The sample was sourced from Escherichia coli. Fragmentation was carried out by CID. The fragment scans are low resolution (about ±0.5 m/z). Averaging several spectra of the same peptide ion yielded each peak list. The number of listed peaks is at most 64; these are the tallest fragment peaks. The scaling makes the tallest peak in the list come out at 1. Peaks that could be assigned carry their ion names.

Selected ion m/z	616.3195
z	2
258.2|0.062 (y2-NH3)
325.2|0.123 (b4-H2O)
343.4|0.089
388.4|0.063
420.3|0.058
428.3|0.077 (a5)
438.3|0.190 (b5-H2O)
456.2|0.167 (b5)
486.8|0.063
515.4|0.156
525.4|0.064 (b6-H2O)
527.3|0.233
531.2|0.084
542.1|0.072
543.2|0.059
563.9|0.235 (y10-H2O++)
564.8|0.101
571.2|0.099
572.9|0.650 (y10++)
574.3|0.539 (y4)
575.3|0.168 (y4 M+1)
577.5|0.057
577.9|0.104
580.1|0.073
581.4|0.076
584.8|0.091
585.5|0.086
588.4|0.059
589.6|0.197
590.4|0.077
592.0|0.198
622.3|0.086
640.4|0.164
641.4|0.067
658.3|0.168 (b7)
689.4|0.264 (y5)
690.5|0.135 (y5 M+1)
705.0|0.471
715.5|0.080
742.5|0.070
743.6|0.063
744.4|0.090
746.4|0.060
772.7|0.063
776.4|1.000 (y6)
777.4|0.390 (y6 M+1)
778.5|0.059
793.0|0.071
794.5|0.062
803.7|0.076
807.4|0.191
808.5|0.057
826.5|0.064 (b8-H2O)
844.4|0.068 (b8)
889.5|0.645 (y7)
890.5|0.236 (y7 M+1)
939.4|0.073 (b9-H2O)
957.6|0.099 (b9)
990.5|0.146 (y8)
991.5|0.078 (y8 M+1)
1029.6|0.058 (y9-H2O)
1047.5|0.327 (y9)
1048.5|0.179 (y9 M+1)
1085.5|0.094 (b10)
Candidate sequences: {"SPGTLSDWLQK": 0.99}
Mods: none
Formula: C55H86N14O18
Protein: Protease 3 (ptrA, P05458)
Protein positions: 319-329
Protein's organism: Escherichia coli
Stretches of unproven order: none